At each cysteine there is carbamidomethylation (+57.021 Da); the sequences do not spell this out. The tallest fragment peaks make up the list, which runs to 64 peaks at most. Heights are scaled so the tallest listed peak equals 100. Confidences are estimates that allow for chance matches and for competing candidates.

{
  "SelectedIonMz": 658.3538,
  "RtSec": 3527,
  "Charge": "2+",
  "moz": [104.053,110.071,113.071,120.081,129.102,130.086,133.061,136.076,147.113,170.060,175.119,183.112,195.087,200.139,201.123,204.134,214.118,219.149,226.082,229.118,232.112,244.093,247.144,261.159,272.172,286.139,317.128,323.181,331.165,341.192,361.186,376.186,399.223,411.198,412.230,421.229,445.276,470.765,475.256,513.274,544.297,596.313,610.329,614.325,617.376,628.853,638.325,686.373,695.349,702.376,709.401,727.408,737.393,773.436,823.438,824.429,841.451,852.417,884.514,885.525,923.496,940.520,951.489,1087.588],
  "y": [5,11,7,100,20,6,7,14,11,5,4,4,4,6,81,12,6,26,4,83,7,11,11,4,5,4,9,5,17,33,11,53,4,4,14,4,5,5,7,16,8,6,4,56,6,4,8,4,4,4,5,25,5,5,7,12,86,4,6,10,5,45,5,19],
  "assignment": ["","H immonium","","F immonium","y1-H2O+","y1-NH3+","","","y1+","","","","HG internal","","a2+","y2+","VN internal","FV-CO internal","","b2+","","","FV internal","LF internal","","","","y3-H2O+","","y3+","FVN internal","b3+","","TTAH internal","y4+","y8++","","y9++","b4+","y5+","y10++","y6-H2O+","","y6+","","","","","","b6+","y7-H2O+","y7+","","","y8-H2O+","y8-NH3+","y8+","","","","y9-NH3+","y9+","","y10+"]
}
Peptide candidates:
1. DLFVNITTAHGK | very strong
Modified residues: none
Formula: C59H94N16O18
Theoretical neutral mass: 1314.6932 Da
Precursor error: -0.1 ppm
Explained intensity: 81%
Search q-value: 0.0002
Protein match: Uncharacterized protein (PBR_2624, D8DYX9)
Position in protein: 45-56

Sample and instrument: Sample source (organism): Segatella baroniae B14. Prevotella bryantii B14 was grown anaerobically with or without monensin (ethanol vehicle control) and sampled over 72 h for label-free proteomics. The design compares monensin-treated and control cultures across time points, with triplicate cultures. Experimental condition: strain: B14; material: cells; medium: M2-B. Peptides were generated by digestion with trypsin. Instrument: Q Exactive HF (fragmentation by HCD).